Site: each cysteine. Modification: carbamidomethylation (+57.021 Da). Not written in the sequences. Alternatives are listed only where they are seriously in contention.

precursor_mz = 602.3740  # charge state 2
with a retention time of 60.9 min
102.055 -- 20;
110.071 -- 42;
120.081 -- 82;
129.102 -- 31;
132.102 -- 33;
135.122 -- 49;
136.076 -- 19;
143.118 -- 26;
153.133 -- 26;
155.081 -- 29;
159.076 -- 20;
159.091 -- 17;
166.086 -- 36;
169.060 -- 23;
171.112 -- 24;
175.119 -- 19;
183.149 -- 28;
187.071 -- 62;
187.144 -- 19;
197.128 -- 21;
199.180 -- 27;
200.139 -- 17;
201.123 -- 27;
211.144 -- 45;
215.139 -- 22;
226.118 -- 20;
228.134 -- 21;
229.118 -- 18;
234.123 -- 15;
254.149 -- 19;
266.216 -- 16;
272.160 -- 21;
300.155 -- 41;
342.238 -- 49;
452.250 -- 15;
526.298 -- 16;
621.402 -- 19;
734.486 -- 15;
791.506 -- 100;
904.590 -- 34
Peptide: EGLLGLQNLLK[+6.0201] [99%]
Elemental formula: C48[13C]6H96N14O16
Calculated mass: 1202.7330 Da
Precursor mass error: +0.4 ppm
Cleavages seen: 7 of 10
Neutral mass: 1202.733 Da
Peak annotations:
791.51 y7
187.07 b2
135.12 y1-H2O
300.16 b3
904.59 y8
153.13 y1
169.06 b2-H2O
272.16 a3
159.08 a2
102.06 a1
621.40 y5
266.22 y2
452.25 b5-H2O
734.49 y6

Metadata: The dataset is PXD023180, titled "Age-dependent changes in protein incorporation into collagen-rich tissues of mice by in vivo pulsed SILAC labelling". The biological material was derived from Mus musculus. Sample details: treatment: pulsed SILAC heavy lysine diet. Proteolysis was carried out with trypsin. Fragmentation used: HCD.